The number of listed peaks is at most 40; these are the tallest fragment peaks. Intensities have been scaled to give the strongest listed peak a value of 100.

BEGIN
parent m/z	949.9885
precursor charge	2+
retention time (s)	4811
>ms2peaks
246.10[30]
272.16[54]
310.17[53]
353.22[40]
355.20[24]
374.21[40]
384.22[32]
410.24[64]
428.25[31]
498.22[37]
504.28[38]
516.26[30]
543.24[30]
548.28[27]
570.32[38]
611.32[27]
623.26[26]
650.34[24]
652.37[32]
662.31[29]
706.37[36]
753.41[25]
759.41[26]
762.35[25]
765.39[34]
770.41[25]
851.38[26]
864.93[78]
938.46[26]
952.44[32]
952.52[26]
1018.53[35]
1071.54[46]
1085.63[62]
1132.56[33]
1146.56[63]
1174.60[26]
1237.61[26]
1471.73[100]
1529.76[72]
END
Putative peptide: AVTVGPDIGDFWALFYK
Posterior probability: 90%
Modifications: none; Chemical formula: C93H131N19O24; Monoisotopic mass: 1897.9614 Da; Intensity explained: 41%; Stretches of unproven order: A1-V2, V4-G5, P6-I8, G9-A13, L14-F15, Y16-K17
Identified fragments: b3 at 272.16, y2 at 310.17, b4-H2O at 353.22, b5-H2O at 410.24, b5 at 428.25, internal-PDIGD at 498.22, y4 at 570.32, b8 at 753.41, y15++ at 864.93, y8-H2O at 1071.54, y9 at 1146.56, y12 at 1471.73

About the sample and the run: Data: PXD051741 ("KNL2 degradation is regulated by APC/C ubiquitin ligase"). The sample material stems from Arabidopsis thaliana. Sample conditions: extract: IgG bead affinity purification, in-gel tryptic digest. Digestion of the proteins employed trypsin. The measurements were made on maXis.